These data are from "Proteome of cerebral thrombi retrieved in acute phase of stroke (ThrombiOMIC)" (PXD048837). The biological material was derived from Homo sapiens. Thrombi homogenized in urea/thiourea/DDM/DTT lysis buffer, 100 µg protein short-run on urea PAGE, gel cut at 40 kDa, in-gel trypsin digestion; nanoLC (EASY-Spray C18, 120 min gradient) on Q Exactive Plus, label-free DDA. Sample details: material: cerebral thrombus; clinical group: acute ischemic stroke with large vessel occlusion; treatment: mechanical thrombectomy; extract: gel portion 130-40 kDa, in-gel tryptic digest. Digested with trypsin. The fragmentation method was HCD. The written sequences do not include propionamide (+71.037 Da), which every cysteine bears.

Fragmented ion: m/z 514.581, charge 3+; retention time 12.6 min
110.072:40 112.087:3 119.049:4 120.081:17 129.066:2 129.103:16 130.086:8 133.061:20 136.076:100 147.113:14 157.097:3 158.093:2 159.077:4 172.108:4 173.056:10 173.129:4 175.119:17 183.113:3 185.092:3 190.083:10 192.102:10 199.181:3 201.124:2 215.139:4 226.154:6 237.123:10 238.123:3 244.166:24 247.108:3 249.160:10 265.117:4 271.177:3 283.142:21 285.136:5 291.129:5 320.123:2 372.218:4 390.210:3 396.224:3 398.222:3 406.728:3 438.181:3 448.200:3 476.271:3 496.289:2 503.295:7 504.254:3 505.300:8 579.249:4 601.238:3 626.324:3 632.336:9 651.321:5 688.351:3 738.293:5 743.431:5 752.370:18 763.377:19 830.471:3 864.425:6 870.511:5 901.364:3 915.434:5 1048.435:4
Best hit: YFHHNSDFHIPK, 90%
Formula: C73H96N20O18
Theoretical neutral mass: 1540.7211 Da
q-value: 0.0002
Measured neutral mass: 1540.721 Da
Stretches of unproven order: Y1-H3, H4-D7, H9-I10
Fragment assignments:
110.072 40 H immonium
112.087 3 ?
119.049 4 ?
120.081 17 F immonium
129.066 2 ?
129.103 16 y1-H2O
130.086 8 y1-NH3
133.061 20 ?
136.076 100 Y immonium
147.113 14 y1
157.097 3 ?
158.093 2 ?
159.077 4 ?
172.108 4 ?
173.056 10 ?
173.129 4 ?
175.119 17 ?
183.113 3 ?
185.092 3 ?
190.083 10 ?
192.102 10 ?
199.181 3 ?
201.124 2 ?
215.139 4 ?
226.154 6 y2-H2O
237.123 10 ?
238.123 3 ?
244.166 24 y2
247.108 3 ?
249.160 10 ?
265.117 4 ?
271.177 3 ?
283.142 21 a2
285.136 5 FH internal
291.129 5 ?
320.123 2 ?
372.218 4 ?
390.210 3 ?
396.224 3 ?
398.222 3 FHI internal
406.728 3 ?
438.181 3 ?
448.200 3 b3
476.271 3 ?
496.289 2 ?
503.295 7 ?
504.254 3 ?
505.300 8 ?
579.249 4 ?
601.238 3 ?
626.324 3 ?
632.336 9 ?
651.321 5 ?
688.351 3 ?
738.293 5 ?
743.431 5 ?
752.370 18 ?
763.377 19 ?
830.471 3 ?
864.425 6 ?
870.511 5 ?
901.364 3 b7
915.434 5 ?
1048.435 4 b8